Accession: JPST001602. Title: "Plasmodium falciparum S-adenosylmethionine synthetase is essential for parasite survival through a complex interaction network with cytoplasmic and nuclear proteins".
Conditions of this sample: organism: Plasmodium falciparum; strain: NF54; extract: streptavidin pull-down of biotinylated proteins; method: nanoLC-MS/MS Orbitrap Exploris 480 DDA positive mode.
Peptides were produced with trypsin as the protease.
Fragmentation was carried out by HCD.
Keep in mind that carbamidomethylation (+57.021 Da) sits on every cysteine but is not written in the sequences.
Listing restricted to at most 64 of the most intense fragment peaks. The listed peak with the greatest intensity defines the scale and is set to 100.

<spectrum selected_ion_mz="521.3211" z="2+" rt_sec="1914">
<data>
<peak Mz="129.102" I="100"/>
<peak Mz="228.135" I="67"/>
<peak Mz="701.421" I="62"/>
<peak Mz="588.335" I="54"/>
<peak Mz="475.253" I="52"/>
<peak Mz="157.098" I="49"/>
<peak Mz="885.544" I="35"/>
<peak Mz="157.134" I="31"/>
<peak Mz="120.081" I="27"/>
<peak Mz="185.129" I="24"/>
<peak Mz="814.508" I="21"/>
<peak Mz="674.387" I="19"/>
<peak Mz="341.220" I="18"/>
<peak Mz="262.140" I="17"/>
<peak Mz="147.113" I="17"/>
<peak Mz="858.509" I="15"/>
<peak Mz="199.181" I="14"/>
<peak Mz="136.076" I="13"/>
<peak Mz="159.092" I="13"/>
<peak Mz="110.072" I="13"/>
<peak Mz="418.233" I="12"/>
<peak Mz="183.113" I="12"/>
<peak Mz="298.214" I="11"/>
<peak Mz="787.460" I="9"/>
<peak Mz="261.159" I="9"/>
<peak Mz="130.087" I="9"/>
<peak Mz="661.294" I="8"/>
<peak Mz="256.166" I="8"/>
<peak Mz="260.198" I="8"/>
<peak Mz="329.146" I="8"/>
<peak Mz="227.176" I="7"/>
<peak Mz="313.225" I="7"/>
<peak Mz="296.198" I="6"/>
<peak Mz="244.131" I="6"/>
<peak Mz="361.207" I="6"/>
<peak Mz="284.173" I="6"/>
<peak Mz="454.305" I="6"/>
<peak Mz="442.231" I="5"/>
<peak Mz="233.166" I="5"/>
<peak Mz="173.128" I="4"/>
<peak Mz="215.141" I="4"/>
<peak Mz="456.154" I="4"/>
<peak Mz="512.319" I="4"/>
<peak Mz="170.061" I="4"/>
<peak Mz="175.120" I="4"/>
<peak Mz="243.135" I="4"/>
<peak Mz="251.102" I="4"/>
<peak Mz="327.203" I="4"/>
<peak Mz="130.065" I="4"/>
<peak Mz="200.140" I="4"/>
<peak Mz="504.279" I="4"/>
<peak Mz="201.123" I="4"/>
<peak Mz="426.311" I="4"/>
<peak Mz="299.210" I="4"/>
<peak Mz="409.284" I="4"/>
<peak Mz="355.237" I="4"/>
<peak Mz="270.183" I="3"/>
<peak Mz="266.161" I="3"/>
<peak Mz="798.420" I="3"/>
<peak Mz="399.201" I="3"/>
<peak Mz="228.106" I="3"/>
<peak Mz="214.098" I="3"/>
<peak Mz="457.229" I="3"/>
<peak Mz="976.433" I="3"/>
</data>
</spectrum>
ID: GVALLIGGVDK
Posterior probability: 99%
Calculated monoisotopic mass: 1040.6230 Da
Precursor mass error: +4.5 ppm
Intensity explained: 72%
Cleavage: one end was not made by the enzyme
Labelled peaks: 129.10 [a2]; 228.14 [b3]; 701.42 [y7]; 588.34 [y6]; 475.25 [y5]; 157.10 [b2]; 885.54 [y9]; 157.13 [internal AL-CO]; 185.13 [internal AL]; 814.51 [y8]; 341.22 [b4]; 262.14 [y2]; 147.11 [y1]; 199.18 [internal LL-CO]; 418.23 [y4]; 298.21 [internal ALL]; 130.09 [y1-NH3]; 329.15 [internal GGVD]; 227.18 [internal LL]; 313.23 [a4]; 244.13 [y2-H2O]; 361.21 [y3]; 454.31 [b5]; 512.32 [p-H2O²⁺]; 327.20 [internal IGGV]; 200.14 [a3]; 426.31 [a5]